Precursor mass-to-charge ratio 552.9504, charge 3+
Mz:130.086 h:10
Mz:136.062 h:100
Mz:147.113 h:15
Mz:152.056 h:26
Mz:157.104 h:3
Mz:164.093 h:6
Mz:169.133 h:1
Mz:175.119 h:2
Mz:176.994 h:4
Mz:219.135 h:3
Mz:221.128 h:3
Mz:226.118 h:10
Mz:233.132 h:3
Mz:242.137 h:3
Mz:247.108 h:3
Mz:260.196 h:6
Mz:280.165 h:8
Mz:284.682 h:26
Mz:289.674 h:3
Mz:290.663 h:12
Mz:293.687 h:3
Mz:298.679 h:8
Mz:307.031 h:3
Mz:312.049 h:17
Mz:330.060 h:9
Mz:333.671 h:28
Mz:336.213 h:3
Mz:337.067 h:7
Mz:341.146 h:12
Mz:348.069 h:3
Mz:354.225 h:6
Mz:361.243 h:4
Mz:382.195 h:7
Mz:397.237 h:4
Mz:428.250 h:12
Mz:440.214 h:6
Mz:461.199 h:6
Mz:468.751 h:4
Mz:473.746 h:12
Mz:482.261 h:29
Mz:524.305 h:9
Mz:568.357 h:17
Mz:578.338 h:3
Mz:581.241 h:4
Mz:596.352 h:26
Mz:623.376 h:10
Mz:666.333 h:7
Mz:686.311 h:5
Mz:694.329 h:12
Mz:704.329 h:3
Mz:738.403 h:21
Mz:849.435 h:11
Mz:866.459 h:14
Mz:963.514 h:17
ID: RKS(ph)ELPQDVYTIK
Posterior probability: 99%
Modified residues: phosphorylation on S3
Calculated mass: 1655.8284 Da
Share of listed intensity explained: 42%
Bond coverage: 9 of 12
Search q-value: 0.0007
Protein match: Serine/threonine-protein phosphatase 2A 56 kDa regulatory subunit delta isoform (PPP2R5D, Q14738)
Neutral mass: 1655.829 Da
Order not shown by the fragments: R1-E4
Peak assignments:
130.086,y1-NH3
147.113,y1
242.137,b4-H3PO4++
260.196,y2
298.679,b5-H3PO4++
341.146,int PQD
354.225,b3-H3PO4
361.243,y3
440.214,int PQDV
468.751,b8-H3PO4++
473.746,y8-NH3++
482.261,y8++
524.305,y4
581.241,b4
596.352,b5-H3PO4
623.376,y5
666.333,a5
694.329,b5
738.403,y6
849.435,y7-NH3
866.459,y7
963.514,y8

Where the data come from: Sample species: Homo sapiens. Sample conditions: material: cancer cell line. Proteins were proteolysed with trypsin. The instrument in this experiment was Q Exactive Plus.